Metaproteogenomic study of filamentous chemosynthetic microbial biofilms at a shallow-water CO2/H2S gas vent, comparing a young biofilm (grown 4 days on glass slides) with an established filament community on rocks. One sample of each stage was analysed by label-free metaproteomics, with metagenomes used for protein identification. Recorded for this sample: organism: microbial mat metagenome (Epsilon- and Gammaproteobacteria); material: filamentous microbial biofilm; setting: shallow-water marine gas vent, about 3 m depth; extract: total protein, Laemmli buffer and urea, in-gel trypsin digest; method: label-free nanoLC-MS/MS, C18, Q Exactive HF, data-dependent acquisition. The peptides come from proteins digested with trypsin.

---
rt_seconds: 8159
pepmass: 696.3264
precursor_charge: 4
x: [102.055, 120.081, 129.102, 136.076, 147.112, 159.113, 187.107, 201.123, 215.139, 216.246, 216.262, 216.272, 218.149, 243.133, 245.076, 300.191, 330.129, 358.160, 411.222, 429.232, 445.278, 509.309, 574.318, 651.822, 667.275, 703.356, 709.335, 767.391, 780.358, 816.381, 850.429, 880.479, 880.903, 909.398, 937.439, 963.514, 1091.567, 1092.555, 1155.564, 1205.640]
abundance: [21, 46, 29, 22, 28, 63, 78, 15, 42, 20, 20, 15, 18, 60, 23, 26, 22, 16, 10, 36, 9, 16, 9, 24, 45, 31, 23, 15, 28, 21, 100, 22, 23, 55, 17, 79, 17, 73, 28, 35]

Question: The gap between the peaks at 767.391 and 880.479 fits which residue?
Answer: Peak-to-peak difference 113.088; matches leucine or isoleucine (L/I), residue mass 113.084.

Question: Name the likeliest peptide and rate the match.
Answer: M(+15.99)KFEDIEIEDVDFGAM(+15.99)LEESFKK 0.99

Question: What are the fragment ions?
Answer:
y1 +K: 147.112
y4 +SFK: 509.309
y6 +EE: 767.391
y7 +L: 880.479
y10 +GAM(+15.99): 1155.564
y11(2+) +F: 651.822
y12(2+) +D: 709.335
y14(2+) +DV: 816.381
y15(2+) +E: 880.903
y16(2+) +I: 937.439
b5: 667.275
b6 +I: 780.358
b7 +E: 909.398
y1-18: 129.102
y8-64: 963.514
y10-64: 1091.567
int. DVD: 330.129
int. EDI: 358.160
Imm-E: 102.055
Imm-F: 120.081

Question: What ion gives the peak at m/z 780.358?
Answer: The peak at m/z 780.358 is assigned to b6, which represents the first 6 residues (MKFEDI), charge 1+.

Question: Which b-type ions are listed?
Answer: b5, b6 and b7.